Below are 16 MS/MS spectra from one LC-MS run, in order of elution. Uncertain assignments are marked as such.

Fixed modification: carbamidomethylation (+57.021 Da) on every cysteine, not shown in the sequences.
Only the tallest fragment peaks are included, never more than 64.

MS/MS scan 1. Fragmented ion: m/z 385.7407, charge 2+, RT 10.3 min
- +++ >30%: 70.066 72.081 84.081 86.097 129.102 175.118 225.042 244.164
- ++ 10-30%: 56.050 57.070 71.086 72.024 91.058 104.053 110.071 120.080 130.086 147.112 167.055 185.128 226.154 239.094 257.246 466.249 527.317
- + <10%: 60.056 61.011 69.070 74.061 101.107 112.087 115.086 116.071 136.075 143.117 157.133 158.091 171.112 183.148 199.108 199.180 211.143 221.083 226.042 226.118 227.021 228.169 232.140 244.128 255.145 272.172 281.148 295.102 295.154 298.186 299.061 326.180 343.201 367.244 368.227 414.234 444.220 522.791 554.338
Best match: KVPVEAK - about even
Peak annotations: 70.066: immonium P, 72.081: immonium V, 84.081: immonium K-NH3, 101.107: a1+, 129.102: y1-H2O+, 130.086: y1-NH3+, 147.112: y1+, 211.143: b2-NH3+, 228.169: b2+

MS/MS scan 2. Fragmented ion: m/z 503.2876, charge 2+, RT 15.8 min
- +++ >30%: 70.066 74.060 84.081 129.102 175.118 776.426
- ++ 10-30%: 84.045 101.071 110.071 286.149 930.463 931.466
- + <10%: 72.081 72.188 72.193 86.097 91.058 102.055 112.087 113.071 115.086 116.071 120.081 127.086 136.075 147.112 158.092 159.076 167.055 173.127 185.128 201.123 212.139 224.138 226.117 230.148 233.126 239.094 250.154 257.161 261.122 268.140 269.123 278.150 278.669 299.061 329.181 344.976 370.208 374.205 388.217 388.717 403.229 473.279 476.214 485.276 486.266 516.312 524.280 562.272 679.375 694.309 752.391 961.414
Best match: TKPYLVER - almost certain
Mods: none | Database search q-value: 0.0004 | Protein's organism: Nitrospira moscoviensis
Peak annotations: 70.066: immonium P, 72.081: immonium V, 74.060: a1+, 84.045: immonium E-H2O, 84.081: immonium K-NH3, 86.097: immonium L/I, 102.055: immonium E, 112.087: immonium R-NH3, 136.075: immonium Y, 158.092: y1-NH3+, 175.118: y1+, 212.139: b2-H2O+, 230.148: b2+, 233.126: internal PY-CO, 261.122: internal PY, 286.149: y2-H2O+, 374.205: internal PYL, 388.717: y6++, 403.229: y3+, 516.312: y4+, 679.375: y5+, 776.426: y6+

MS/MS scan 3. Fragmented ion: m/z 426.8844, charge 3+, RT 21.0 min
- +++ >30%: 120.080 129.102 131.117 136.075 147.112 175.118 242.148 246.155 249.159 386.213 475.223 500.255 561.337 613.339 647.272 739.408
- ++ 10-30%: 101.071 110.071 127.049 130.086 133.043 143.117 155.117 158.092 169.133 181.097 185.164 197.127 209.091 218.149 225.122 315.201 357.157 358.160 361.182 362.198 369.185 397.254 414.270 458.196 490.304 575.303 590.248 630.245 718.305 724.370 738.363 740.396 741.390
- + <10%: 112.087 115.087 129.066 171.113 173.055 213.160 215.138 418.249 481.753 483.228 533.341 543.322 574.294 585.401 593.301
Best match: KTLFAAGDNDAR - almost certain
Mods: none | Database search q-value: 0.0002 | Protein's organism: Nitrospira moscoviensis
Peak annotations: 112.087: immonium R-NH3, 120.080: immonium F, 158.092: y1-NH3+, 175.118: y1+, 181.097: y3++, 246.155: y2+, 361.182: y3+, 458.196: y4-NH3+, 475.223: y4+, 490.304: b4+, 533.341: a5+, 543.322: b5-H2O+, 561.337: b5+, 590.248: y5+, 630.245: y6-NH3+, 647.272: y6+, 718.305: y7+

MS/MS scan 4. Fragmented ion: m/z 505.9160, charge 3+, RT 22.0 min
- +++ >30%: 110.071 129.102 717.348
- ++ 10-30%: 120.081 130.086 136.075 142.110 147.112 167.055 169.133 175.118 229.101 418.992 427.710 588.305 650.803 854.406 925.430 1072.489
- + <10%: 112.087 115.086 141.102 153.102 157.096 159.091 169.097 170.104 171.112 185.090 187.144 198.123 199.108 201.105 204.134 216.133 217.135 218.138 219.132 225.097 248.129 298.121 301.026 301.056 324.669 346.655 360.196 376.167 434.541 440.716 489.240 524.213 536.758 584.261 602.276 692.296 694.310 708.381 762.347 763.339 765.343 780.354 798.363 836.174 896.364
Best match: KSPMFAHEVEGQR - almost certain
Mods: none | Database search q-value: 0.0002 | Protein's organism: Nitrospira moscoviensis
Peak annotations: 110.071: immonium H, 112.087: immonium R-NH3, 120.081: immonium F, 157.096: b3++, 175.118: y1+, 198.123: b2-H2O+, 199.108: b2-NH3+, 216.133: b2+, 360.196: y3+, 376.167: internal PMF, 427.710: y7++, 489.240: y4+, 536.758: y9++, 584.261: internal PMFAH, 588.305: y5+, 602.276: y10++, 650.803: y11++, 717.348: y6+, 854.406: y7+

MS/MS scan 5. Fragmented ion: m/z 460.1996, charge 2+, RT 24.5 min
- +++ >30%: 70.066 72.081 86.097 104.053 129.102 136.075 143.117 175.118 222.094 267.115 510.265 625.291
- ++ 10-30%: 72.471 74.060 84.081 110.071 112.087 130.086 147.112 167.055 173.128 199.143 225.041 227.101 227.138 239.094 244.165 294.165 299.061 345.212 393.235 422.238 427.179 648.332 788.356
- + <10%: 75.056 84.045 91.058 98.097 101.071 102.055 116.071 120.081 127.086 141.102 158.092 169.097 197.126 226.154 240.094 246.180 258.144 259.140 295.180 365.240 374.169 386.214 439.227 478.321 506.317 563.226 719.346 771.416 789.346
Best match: MYDAYTR - almost certain
Mods: none | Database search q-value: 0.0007 | Protein's organism: Nitrospira moscoviensis
Peak annotations: 74.060: immonium T, 104.053: immonium M, 112.087: immonium R-NH3, 136.075: immonium Y, 158.092: y1-NH3+, 175.118: y1+, 259.140: y2-NH3+, 267.115: a2+, 439.227: y3+, 510.265: y4+, 625.291: y5+, 788.356: y6+

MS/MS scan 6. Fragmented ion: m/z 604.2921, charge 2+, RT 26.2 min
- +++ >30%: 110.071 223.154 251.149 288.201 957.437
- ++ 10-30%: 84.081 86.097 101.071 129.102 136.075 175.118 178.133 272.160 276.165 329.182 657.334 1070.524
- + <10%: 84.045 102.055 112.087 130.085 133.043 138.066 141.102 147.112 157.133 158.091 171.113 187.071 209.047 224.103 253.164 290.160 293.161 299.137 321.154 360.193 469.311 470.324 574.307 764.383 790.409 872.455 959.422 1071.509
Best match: HLGQDGVYYR - highly likely
Mods: none | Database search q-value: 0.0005 | Protein's organism: Nitrospira moscoviensis
Peak annotations: 84.045: immonium Q-NH3, 86.097: immonium L/I, 101.071: immonium Q, 110.071: immonium H, 112.087: immonium R-NH3, 136.075: immonium Y, 158.091: y1-NH3+, 171.113: internal LG, 175.118: y1+, 223.154: a2+, 251.149: b2+, 290.160: b3-H2O+, 321.154: y2-NH3+, 657.334: y5+, 957.437: y8+, 1070.524: y9+

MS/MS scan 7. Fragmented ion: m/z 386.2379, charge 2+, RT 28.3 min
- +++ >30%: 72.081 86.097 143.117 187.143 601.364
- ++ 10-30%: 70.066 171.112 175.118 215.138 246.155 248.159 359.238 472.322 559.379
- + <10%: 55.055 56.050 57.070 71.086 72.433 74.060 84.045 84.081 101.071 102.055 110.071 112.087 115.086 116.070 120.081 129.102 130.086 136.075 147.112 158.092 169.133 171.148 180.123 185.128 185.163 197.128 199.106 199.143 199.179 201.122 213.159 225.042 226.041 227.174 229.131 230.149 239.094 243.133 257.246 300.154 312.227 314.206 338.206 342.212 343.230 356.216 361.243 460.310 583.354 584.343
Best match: AVELLAR - almost certain
Mods: none | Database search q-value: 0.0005 | Protein's organism: Nitrospira moscoviensis
Peak annotations: 72.081: immonium V, 84.045: immonium E-H2O, 86.097: immonium L/I, 102.055: immonium E, 112.087: immonium R-NH3, 143.117: a2+, 158.092: y1-NH3+, 171.112: b2+, 175.118: y1+, 185.128: internal LA, 199.179: internal LL-CO, 215.138: internal EL-CO, 227.174: internal LL, 229.131: y2-NH3+, 243.133: internal EL, 246.155: y2+, 300.154: b3+, 338.206: internal ELL-H2O, 342.212: y3-NH3+, 356.216: internal ELL, 359.238: y3+, 472.322: y4+, 583.354: y5-H2O+, 584.343: y5-NH3+, 601.364: y5+

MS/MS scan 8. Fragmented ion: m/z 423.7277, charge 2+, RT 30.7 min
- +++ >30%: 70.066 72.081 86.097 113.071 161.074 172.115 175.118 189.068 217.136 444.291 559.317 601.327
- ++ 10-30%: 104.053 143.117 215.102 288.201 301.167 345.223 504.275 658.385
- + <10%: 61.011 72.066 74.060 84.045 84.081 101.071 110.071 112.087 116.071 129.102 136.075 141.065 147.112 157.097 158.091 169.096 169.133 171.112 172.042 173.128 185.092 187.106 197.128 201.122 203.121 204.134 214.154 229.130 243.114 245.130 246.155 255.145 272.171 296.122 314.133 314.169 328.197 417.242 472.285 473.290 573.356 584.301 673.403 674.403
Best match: GMVDVVAR - almost certain
Mods: none | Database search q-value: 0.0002 | Protein's organism: Nitrospira moscoviensis
Peak annotations: 72.081: immonium V, 104.053: immonium M, 112.087: immonium R-NH3, 143.117: internal VA-CO, 158.091: y1-NH3+, 161.074: a2+, 171.112: internal VA, 175.118: y1+, 187.106: internal VD-CO, 189.068: b2+, 215.102: internal VD, 229.130: y2-NH3+, 246.155: y2+, 314.169: internal VDV, 328.197: y3-NH3+, 345.223: y3+, 444.291: y4+, 559.317: y5+, 658.385: y6+

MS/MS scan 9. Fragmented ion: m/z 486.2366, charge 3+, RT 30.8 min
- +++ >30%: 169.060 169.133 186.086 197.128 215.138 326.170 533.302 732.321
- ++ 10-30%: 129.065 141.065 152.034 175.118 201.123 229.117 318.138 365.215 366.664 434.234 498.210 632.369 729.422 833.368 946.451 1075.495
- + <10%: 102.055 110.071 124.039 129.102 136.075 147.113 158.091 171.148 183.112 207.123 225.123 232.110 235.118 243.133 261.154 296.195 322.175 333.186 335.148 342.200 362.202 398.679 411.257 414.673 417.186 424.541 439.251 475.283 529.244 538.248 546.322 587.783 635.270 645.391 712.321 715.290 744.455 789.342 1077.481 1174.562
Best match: GQPVEITPHYCR - almost certain
Mods: only the fixed ones | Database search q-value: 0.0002 | Protein's organism: Nitrospira moscoviensis
Peak annotations: 102.055: immonium E, 110.071: immonium H, 136.075: immonium Y, 158.091: a2+, 169.060: b2-NH3+, 175.118: y1+, 186.086: b2+, 318.138: y4++, 326.170: internal PVE, 335.148: y2+, 342.200: internal VEI, 366.664: y5++, 417.186: y6++, 424.541: y10+++, 439.251: internal PVEI, 498.210: y3+, 529.244: y8-H2O++, 538.248: y8++, 587.783: y9++, 635.270: y4+, 715.290: y5-NH3+, 732.321: y5+, 833.368: y6+, 946.451: y7+, 1075.495: y8+, 1174.562: y9+

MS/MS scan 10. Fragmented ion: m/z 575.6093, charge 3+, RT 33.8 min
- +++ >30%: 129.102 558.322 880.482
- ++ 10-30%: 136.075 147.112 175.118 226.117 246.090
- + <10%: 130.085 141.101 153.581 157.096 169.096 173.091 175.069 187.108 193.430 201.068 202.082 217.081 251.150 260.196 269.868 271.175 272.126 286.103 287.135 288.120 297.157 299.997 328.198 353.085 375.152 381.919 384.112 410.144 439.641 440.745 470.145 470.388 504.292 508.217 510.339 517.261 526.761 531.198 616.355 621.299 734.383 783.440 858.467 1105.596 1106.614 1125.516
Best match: MNSSEAPQPGTDHLLK - highly likely
Mods: none | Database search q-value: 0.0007 | Protein's organism: Nitrospira moscoviensis
Peak annotations: 129.102: y1-H2O+, 130.085: y1-NH3+, 147.112: y1+, 246.090: b2+, 260.196: y2+, 288.120: internal SEA, 297.157: internal APQ, 375.152: internal SSEA, 440.745: y8++, 510.339: y4+, 621.299: internal PGTDHL, 783.440: y7+, 880.482: y8+, 1105.596: y10+

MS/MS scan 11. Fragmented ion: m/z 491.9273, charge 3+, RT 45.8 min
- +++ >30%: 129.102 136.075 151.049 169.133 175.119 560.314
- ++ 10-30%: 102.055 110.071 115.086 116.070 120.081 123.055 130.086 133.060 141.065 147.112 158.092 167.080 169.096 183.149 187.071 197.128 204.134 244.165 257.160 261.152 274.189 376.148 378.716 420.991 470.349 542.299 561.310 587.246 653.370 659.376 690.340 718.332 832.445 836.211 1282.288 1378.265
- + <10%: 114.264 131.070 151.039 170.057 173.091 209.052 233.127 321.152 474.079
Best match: LPYDGTAPVGTQVR - highly likely
Mods: none | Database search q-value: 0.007 | Protein's organism: Nitrospira moscoviensis
Peak annotations: 136.075: immonium Y, 158.092: y1-NH3+, 175.119: y1+, 183.149: a2+, 257.160: y2-NH3+, 274.189: y2+, 376.148: internal PYD, 378.716: y7++, 542.299: y5-H2O+, 560.314: y5+, 659.376: y6+, 690.340: a7+, 718.332: b7+

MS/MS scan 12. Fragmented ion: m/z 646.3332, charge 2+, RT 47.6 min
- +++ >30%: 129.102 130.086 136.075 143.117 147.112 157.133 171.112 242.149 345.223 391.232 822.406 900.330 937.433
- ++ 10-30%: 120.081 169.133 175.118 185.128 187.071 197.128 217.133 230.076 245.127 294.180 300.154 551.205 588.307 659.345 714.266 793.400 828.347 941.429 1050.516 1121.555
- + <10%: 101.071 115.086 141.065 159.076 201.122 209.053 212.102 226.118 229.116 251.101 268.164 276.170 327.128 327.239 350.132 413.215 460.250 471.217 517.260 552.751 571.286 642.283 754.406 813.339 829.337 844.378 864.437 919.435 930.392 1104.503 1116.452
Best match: AVAIDYAQDGIR - almost certain
Mods: none | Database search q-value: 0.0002 | Protein's organism: Nitrospira moscoviensis
Peak annotations: 101.071: immonium Q, 136.075: immonium Y, 143.117: a2+, 157.133: internal AI-CO, 171.112: b2+, 175.118: y1+, 185.128: internal AI, 201.122: internal ID-CO, 229.116: internal ID, 242.149: b3+, 300.154: internal AID, 345.223: y3+, 350.132: internal DYA, 460.250: y4+, 571.286: y5-NH3+, 588.307: y5+, 659.345: y6+, 822.406: y7+, 937.433: y8+, 1050.516: y9+, 1121.555: y10+

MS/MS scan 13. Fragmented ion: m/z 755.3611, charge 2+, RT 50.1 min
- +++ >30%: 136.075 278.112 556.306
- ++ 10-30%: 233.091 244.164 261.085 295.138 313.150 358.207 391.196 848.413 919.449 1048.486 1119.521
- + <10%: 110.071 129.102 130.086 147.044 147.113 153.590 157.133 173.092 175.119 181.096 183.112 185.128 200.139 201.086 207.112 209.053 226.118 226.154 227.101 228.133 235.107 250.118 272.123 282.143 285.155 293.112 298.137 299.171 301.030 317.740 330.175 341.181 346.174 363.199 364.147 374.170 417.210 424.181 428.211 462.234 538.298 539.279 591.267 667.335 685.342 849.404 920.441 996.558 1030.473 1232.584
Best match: YNLAEAYEPTNPK - almost certain
Mods: none | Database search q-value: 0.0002 | Protein's organism: Nitrospira moscoviensis
Peak annotations: 129.102: y1-H2O+, 130.086: y1-NH3+, 136.075: immonium Y, 147.113: y1+, 157.133: internal LA-CO, 173.092: internal AE-CO, 185.128: internal LA, 200.139: internal NL-CO, 201.086: internal AE, 207.112: internal AY-CO, 226.154: y2-H2O+, 227.101: internal EP, 228.133: internal NL, 235.107: internal AY, 244.164: y2+, 250.118: a2+, 261.085: b2-NH3+, 272.123: internal AEA, 278.112: b2+, 293.112: internal YE, 295.138: internal PTN-H2O, 299.171: internal NLA, 313.150: internal PTN, 341.181: y3-NH3+, 358.207: y3+, 363.199: a3+, 364.147: internal EAY, 374.170: b3-NH3+, 391.196: b3+, 428.211: internal NLAE, 462.234: b4+, 538.298: y5-H2O+, 539.279: y5-NH3+, 556.306: y5+, 591.267: b5+, 667.335: y6-H2O+, 685.342: y6+, 848.413: y7+, 919.449: y8+, 1030.473: y9-H2O+, 1048.486: y9+, 1119.521: y10+

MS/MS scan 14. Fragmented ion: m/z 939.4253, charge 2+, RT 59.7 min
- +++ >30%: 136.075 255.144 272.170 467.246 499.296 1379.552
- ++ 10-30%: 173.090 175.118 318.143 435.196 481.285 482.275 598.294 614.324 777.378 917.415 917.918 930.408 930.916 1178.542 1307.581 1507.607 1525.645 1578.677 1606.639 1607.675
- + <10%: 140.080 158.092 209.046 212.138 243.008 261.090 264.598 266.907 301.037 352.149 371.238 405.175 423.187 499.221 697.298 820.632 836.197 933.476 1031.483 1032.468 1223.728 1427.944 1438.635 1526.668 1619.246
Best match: ATYSMEFDRYDQVPR - almost certain
Mods: none | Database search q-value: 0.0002 | Protein's organism: Nitrospira moscoviensis
Peak annotations: 136.075: immonium Y, 158.092: y1-NH3+, 173.090: b2+, 175.118: y1+, 255.144: y2-NH3+, 261.090: internal ME, 272.170: y2+, 318.143: b3-H2O+, 352.149: internal TYS, 371.238: y3+, 405.175: b4-H2O+, 423.187: b4+, 435.196: internal DRY, 467.246: y7++, 481.285: y4-H2O+, 482.275: y4-NH3+, 499.296: y4+, 598.294: y9++, 614.324: y5+, 777.378: y6+, 930.916: prec-NH3++, 1031.483: y8-NH3+, 1178.542: y9-NH3+, 1379.552: b11+, 1438.635: y11-NH3+, 1507.607: b12+

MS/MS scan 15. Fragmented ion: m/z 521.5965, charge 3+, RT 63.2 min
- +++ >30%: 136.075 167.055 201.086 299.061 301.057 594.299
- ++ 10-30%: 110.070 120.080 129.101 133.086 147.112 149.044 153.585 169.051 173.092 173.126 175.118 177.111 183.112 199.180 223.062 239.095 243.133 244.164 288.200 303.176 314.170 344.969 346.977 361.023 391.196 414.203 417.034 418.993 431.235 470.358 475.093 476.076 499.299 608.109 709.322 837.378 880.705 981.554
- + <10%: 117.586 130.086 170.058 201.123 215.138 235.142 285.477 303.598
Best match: AELIEAVQDYQAGR - almost certain
Mods: none | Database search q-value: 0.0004 | Protein's organism: Nitrospira moscoviensis
Peak annotations: 136.075: immonium Y, 173.092: a2+, 175.118: y1+, 201.086: b2+, 303.176: y3+, 314.170: b3+, 431.235: y4+, 594.299: y5+, 709.322: y6+, 837.378: y7+

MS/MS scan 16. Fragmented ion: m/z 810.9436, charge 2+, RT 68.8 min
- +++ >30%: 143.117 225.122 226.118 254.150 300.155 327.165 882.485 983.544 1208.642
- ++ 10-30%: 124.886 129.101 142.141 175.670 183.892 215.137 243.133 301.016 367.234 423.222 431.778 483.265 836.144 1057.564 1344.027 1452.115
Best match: ELGIPQTPPEVALEK - highly likely
Mods: none | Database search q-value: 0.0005 | Protein's organism: Nitrospira moscoviensis
Peak annotations: 129.101: y1-H2O+, 215.137: a2+, 225.122: b2-H2O+, 226.118: internal PQ, 243.133: b2+, 300.155: b3+, 327.165: internal PQT, 423.222: internal PPEV, 483.265: y9-H2O++, 882.485: y8+, 983.544: y9+, 1208.642: y11+

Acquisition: The sample was prepared from Nitrospira moscoviensis. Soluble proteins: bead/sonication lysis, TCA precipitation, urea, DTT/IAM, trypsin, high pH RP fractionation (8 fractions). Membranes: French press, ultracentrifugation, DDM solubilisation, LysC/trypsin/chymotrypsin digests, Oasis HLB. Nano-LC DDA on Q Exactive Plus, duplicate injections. Recorded for this sample: run type: fraction series; strain: M-1; genome: NZ_CP011801.1; material: cells; medium: NOB mineral salts medium with nitrite; setting: membrane bioreactor, steady state; extract: soluble protein fraction, high pH reversed-phase fractionated; fraction: high pH fraction 3. enzyme=trypsin.